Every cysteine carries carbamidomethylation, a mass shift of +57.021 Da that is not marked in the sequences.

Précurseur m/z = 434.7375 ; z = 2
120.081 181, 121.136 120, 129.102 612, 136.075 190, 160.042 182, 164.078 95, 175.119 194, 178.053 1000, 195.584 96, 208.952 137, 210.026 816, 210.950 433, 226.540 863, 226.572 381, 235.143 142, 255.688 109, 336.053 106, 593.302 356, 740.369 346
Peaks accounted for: imm. F = 120.08, y1 = 175.12, y5 = 593.30, y6 = 740.37
Best candidate: KFAAFER
ID confidence: probable
Alternative assignments: none
Mods: none; Molecular formula: C41H61N11O10; Calculated mass: 867.4603 Da; Error: +0.2 ppm; Matched intensity: 17%; Backbone bonds with an ion: 3 of 6; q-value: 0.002; Protein match: Methyl-accepting chemotaxis protein (CBS1_00925, A0ABX5QQM5); Protein positions: 249-255

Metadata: The biological source of the sample is Fervidobacterium changbaicum. Recorded for this sample: strain: CBS-1; genome: CP026721. Protein digestion was performed with trypsin. Acquired on Orbitrap Exploris 480.